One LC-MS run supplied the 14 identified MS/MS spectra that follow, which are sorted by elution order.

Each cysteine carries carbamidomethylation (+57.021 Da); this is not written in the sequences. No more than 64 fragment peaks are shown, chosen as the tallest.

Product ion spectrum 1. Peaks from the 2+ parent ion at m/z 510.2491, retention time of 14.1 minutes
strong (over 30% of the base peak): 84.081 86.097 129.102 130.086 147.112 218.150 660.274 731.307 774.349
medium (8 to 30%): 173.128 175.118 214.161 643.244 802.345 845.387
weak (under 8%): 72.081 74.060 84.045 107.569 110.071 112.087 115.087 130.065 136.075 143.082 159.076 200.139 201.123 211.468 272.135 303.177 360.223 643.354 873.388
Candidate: RDWSDAAAK
Estimated probability: 99%
Source protein: Protein-export membrane protein SecF (secF, A0A1I7NEQ1)
Fragment ions: Imm-K-NH3 (84.081), Imm-R-NH3 (112.087), int(AA-CO) (115.087), y1-H2O (129.102), y1-NH3 (130.086), int(AA) (143.082), y1 (147.112), y2-H2O (200.139), y2-NH3 (201.123), y2 (218.150), b2 (272.135), y4 (360.223), b5-NH3 (643.244), b5 (660.274), b6 (731.307), a7 (774.349), b7 (802.345), a8 (845.387), b8 (873.388)

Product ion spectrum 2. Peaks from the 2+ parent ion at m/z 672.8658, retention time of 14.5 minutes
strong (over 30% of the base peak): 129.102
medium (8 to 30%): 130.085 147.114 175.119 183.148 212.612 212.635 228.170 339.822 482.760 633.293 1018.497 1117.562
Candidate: KVVSNAIHDAYK
Estimated probability: 90%
Fragment ions: y1-H2O (129.102), y1-NH3 (130.085), y1 (147.114), b2 (228.170), b9^2 (482.760), y5 (633.293), y9 (1018.497), y10 (1117.562)

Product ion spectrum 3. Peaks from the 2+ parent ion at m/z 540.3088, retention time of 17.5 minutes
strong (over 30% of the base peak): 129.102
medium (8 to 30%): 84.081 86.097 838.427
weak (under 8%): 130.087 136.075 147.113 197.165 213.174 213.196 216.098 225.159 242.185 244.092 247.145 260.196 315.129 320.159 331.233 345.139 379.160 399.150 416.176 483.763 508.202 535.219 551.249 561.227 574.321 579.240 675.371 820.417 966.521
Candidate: IKYTNEAIK
Estimated probability: 99%
Source protein: ATP-dependent Clp protease ATP-binding subunit ClpA (SAMN04488557_0959, A0A1I7N0T6)
Fragment ions: Imm-K-NH3 (84.081), Imm-L/I (86.097), y1-H2O (129.102), y1-NH3 (130.087), Imm-Y (136.075), y1 (147.113), b2-NH3 (225.159), b2 (242.185), y2 (260.196), int(NEA) (315.129), y3 (331.233), int(TNE) (345.139), int(YTN) (379.160), int(TNEA) (416.176), y8^2 (483.763), int(YTNE) (508.202), y5 (574.321), y6 (675.371), b7 (820.417), y7 (838.427), y8 (966.521)

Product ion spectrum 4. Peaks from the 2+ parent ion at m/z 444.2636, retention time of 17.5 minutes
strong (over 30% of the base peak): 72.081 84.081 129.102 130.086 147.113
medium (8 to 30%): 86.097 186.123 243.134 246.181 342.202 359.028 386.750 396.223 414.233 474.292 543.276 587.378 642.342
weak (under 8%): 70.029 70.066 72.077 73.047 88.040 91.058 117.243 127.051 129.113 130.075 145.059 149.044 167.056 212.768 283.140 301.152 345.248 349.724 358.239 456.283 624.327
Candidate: DGKLEVVK
Estimated probability: 99%
Source protein: Superoxide dismutase (SAMN04488557_0734, A0A1I7MY84)
Fragment ions: Imm-V (72.081), Imm-K-NH3 (84.081), Imm-L/I (86.097), a1 (88.040), y1-H2O (129.102), y1-NH3 (130.086), a2 (145.059), y1 (147.113), int(GK) (186.123), int(LE) (243.134), y2 (246.181), b3-H2O (283.140), b3 (301.152), int(LEV) (342.202), y3 (345.248), y6-NH3^2 (349.724), y6^2 (358.239), y7^2 (386.750), b4-H2O (396.223), b4 (414.233), y4-H2O (456.283), y4 (474.292), b5 (543.276), y5 (587.378), b6-H2O (624.327), b6 (642.342)

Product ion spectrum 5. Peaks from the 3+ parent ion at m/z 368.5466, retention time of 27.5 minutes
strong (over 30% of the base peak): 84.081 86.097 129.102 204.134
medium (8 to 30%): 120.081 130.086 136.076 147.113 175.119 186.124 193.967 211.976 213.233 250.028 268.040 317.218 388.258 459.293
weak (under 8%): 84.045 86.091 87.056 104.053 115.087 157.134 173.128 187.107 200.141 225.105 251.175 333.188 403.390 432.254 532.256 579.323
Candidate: AKMNSLAALGK
Estimated probability: 99%
Source protein: Probable fructose-bisphosphate aldolase class 1 (SAMN04488557_0846, A0A1I7MZJ4)
Fragment ions: Imm-K-NH3 (84.081), Imm-L/I (86.097), Imm-N (87.056), Imm-M (104.053), y1-H2O (129.102), y1-NH3 (130.086), y1 (147.113), y2-H2O (186.124), y2-NH3 (187.107), b2 (200.141), y2 (204.134), y3 (317.218), y4 (388.258), y5 (459.293), b5 (532.256)

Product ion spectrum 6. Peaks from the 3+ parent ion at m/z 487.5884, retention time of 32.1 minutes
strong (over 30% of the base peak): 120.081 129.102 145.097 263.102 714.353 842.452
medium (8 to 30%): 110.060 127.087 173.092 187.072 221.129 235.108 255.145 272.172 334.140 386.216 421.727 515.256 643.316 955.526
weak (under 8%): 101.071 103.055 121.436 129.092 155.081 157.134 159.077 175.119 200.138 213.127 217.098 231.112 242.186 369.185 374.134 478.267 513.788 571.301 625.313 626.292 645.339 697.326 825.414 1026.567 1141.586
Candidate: ATFDALKAQENPR
Estimated probability: 99%
Fragment ions: Imm-Q (101.071), Imm-F (120.081), a2 (145.097), b2-H2O (155.081), int(DA-CO) (159.077), b2 (173.092), y1 (175.119), int(DA) (187.072), int(KA) (200.138), int(FD-CO) (235.108), int(LK) (242.186), y2-NH3 (255.145), int(FD) (263.102), y2 (272.172), int(FDA) (334.140), y3-NH3 (369.185), y3 (386.216), y7^2 (421.727), y8^2 (478.267), y9^2 (513.788), y4 (515.256), y10^2 (571.301), y5-NH3 (626.292), y5 (643.316), y6-NH3 (697.326), y6 (714.353), y7-NH3 (825.414), y7 (842.452), y8 (955.526), y9 (1026.567), y10 (1141.586)

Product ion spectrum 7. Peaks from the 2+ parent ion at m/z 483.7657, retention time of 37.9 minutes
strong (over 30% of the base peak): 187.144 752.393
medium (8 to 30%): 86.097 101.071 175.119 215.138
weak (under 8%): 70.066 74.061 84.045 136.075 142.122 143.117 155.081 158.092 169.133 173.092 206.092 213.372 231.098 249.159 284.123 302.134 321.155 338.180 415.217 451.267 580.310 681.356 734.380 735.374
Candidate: TIATEIYR
Estimated probability: 99%
Source protein: Formate--tetrahydrofolate ligase (fhs, A0A1I7NRS2)
Fragment ions: a1 (74.061), Imm-E-H2O (84.045), Imm-L/I (86.097), Imm-Y (136.075), int(AT-H2O) (155.081), y1-NH3 (158.092), int(AT) (173.092), y1 (175.119), a2 (187.144), b2 (215.138), int(TE) (231.098), int(ATE-H2O) (284.123), int(ATE) (302.134), y2-NH3 (321.155), y2 (338.180), int(IATE) (415.217), y3 (451.267), y4 (580.310), y5 (681.356), y6-H2O (734.380), y6-NH3 (735.374), y6 (752.393)

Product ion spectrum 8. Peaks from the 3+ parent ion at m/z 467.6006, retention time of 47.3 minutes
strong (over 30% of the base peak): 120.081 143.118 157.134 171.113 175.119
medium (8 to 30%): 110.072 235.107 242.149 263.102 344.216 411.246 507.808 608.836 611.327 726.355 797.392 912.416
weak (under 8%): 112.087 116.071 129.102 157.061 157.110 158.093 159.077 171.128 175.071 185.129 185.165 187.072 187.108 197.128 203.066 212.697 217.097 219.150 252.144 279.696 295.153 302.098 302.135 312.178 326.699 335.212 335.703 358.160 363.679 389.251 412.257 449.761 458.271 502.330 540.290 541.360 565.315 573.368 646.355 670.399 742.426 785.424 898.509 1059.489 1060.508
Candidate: ALSDVLDEVKRR
Estimated probability: 99%
Source protein: Threonine--tRNA ligase (thrS, A0A1I7NWN7)
Fragment ions: Imm-R-NH3 (112.087), y1-H2O (157.110), a2 (157.134), y1-NH3 (158.093), y1 (175.119), b2 (185.129), y4^2 (279.696), int(SDV) (302.135), y5-H2O^2 (335.212), y5-NH3^2 (335.703), y5^2 (344.216), int(LDE) (358.160), y7-NH3^2 (449.761), y7^2 (458.271), y8^2 (507.808), y4-NH3 (541.360), y9^2 (565.315), y10^2 (608.836), y5-NH3 (670.399), y6-NH3 (785.424), y7-NH3 (898.509)

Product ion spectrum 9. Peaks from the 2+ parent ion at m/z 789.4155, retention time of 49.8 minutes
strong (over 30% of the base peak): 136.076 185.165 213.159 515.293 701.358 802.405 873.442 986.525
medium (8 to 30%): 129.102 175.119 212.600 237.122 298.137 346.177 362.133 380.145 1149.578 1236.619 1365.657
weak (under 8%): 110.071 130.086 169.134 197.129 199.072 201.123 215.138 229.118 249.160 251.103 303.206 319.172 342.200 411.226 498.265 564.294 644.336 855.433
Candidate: IVESYLATGEPVGSR
Estimated probability: 99%
Fragment ions: Imm-Y (136.076), int(PV-CO) (169.134), y1 (175.119), a2 (185.165), int(PV) (197.129), int(VE-CO) (201.123), b2 (213.159), int(VE) (229.118), int(SY) (251.103), y3 (319.172), b3 (342.200), int(ESY-H2O) (362.133), int(ESY) (380.145), b4-H2O (411.226), y5-NH3 (498.265), y5 (515.293), y6 (644.336), y7 (701.358), y8 (802.405), y9-H2O (855.433), y9 (873.442), y10 (986.525), y11 (1149.578), y12 (1236.619), y13 (1365.657)

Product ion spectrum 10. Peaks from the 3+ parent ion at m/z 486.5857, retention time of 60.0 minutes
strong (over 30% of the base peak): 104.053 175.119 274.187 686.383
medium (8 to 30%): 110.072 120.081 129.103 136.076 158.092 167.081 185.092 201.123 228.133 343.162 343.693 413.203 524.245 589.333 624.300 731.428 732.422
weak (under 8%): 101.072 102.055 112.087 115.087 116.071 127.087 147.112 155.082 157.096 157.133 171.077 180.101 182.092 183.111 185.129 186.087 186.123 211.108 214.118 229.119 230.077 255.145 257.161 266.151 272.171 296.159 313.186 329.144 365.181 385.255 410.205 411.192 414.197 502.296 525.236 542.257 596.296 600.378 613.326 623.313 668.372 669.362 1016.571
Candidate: QALDNVMPSVEVR
Estimated probability: 99%
Source protein: Small ribosomal subunit protein uS7 (rpsG, A0A1I7ND79)
Fragment ions: a1 (101.072), Imm-E (102.055), Imm-M (104.053), Imm-R-NH3 (112.087), int(PS-CO) (157.096), int(AL-CO) (157.133), y1-NH3 (158.092), int(PS-H2O) (167.081), y1 (175.119), b2-H2O (182.092), int(PS) (185.092), int(AL) (185.129), int(NV-CO) (186.123), int(LD-CO) (201.123), int(NV) (214.118), int(LD) (229.119), int(DN) (230.077), y2-NH3 (257.161), y2 (274.187), b3-NH3 (296.159), b3 (313.186), int(DNV) (329.144), int(LDN) (343.162), y6^2 (343.693), b4-H2O (410.205), b4-NH3 (411.192), int(PSVE) (413.203), int(ALDN) (414.197), y4 (502.296), b5-H2O (524.245), b5-NH3 (525.236), b5 (542.257), y5 (589.333), b6-H2O (623.313), b6-NH3 (624.300), y6-H2O (668.372), y6-NH3 (669.362), y6 (686.383)

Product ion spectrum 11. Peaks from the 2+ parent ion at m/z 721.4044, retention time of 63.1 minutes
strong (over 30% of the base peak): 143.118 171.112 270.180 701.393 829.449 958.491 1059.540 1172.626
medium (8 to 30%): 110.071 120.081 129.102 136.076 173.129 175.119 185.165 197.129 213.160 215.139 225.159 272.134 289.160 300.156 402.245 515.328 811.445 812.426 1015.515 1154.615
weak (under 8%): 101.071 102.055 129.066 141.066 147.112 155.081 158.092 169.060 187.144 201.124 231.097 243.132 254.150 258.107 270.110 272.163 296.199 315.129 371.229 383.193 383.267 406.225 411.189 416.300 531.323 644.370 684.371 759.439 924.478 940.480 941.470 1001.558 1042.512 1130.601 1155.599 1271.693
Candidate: GLVLTEQGELLNR
Estimated probability: 99%
Fragment ions: Imm-Q (101.071), Imm-E (102.055), a2 (143.118), y1-NH3 (158.092), b2 (171.112), y1 (175.119), int(LV-CO) (185.165), int(LT-CO) (187.144), int(LT-H2O) (197.129), int(LV) (213.160), int(LT) (215.139), int(TE) (231.097), int(EL) (243.132), int(EQ) (258.107), b3 (270.180), y2-NH3 (272.134), y2 (289.160), int(GEL) (300.156), int(EQG) (315.129), b4 (383.267), y3 (402.245), y7-H2O^2 (406.225), y4 (515.328), y5 (644.370), y6-NH3 (684.371), y6 (701.393), y7-H2O (811.445), y7-NH3 (812.426), y7 (829.449), y8-H2O (940.480), y8-NH3 (941.470), y8 (958.491), y9-NH3 (1042.512), y9 (1059.540), y10-H2O (1154.615), y10-NH3 (1155.599), y10 (1172.626), y11 (1271.693)

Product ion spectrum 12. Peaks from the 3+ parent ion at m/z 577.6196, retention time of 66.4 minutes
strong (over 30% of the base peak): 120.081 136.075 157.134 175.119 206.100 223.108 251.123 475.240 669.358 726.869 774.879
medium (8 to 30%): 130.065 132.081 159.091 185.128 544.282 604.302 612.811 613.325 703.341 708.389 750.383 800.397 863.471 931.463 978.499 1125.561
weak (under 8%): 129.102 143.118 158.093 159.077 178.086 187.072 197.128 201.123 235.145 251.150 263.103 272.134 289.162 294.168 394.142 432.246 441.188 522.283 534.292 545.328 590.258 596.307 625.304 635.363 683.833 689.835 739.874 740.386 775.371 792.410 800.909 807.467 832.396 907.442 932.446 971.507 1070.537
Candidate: MFDIHRVEIDWGGR
Estimated probability: 99%
Fragment ions: Imm-F (120.081), y1-NH3 (158.093), Imm-W (159.091), y1 (175.119), a2 (251.123), int(IH) (251.150), int(FD) (263.103), y3-NH3 (272.134), y3 (289.162), int(HR) (294.168), b3 (394.142), y4 (475.240), y9^2 (544.282), y5 (590.258), y10-NH3^2 (604.302), y10^2 (612.811), y11^2 (669.358), y6 (703.341), y12^2 (726.869), b6 (800.397), y7 (832.396), y8 (931.463), y9-NH3 (1070.537)

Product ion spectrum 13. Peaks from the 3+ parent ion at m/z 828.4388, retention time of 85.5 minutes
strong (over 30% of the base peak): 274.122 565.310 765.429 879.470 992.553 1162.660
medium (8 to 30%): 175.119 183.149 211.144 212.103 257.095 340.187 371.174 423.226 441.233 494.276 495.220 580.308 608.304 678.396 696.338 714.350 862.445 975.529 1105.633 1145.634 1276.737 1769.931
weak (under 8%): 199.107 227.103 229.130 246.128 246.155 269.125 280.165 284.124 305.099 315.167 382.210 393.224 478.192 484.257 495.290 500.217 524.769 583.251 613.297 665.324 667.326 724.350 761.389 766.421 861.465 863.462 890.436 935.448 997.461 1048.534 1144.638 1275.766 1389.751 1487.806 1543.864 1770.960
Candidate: ICPIETPEGPNIGLINSLATFAR
Estimated probability: 99%
Fragment ions: y1 (175.119), int(PI-CO) (183.149), int(TP) (199.107), int(PI) (211.144), int(PN) (212.103), int(PE) (227.103), y2-NH3 (229.130), a2 (246.128), y2 (246.155), int(GPN) (269.125), b2 (274.122), int(PEG) (284.124), int(INS) (315.167), int(PIE) (340.187), b3 (371.174), int(GPNI) (382.210), y3 (393.224), int(PIET) (441.233), b4 (484.257), y4 (494.276), int(PEGPN) (495.220), int(PNIGL) (495.290), int(CPIE) (500.217), y5 (565.310), int(PEGPNI) (608.304), b5 (613.297), int(PIETPE) (667.326), y6 (678.396), b6-H2O (696.338), b6 (714.350), y7 (765.429), y8-H2O (861.465), y8-NH3 (862.445), y8 (879.470), y9-NH3 (975.529), y9 (992.553), b9 (997.461), y10 (1105.633), y11-H2O (1144.638), y11-NH3 (1145.634), y11 (1162.660), y12 (1275.766), y15 (1543.864), y17 (1769.931)

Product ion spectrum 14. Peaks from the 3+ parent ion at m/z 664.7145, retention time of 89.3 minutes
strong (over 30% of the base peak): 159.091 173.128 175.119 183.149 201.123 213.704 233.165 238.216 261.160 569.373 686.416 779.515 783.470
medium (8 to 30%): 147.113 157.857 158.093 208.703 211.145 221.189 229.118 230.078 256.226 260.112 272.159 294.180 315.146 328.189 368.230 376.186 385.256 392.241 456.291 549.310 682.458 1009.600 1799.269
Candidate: SIWQALNAVTEPLLAPIR
Estimated probability: 90%
Source protein: YggT family protein (HYPDE_39363, N0BGK5)
Fragment ions: y1-NH3 (158.093), Imm-W (159.091), a2 (173.128), y1 (175.119), int(PL-CO) (183.149), b2 (201.123), int(PL) (211.145), int(AVT) (272.159), int(WQ) (315.146), y3-NH3 (368.230), y3 (385.256), y4 (456.291), y5 (569.373), y6 (682.458), y7 (779.515), y9 (1009.600)

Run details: The material is from Hyphomicrobium sp. MC8b. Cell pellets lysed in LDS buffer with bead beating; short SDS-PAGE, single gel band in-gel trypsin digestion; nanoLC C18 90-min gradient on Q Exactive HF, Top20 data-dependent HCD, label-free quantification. Recorded for this sample: strain: MC8b; material: cells; medium: mineral minimal medium; time: exponential phase; genome: PRJEB40967. The proteins were cleaved with trypsin. Source instrument: Q Exactive HF.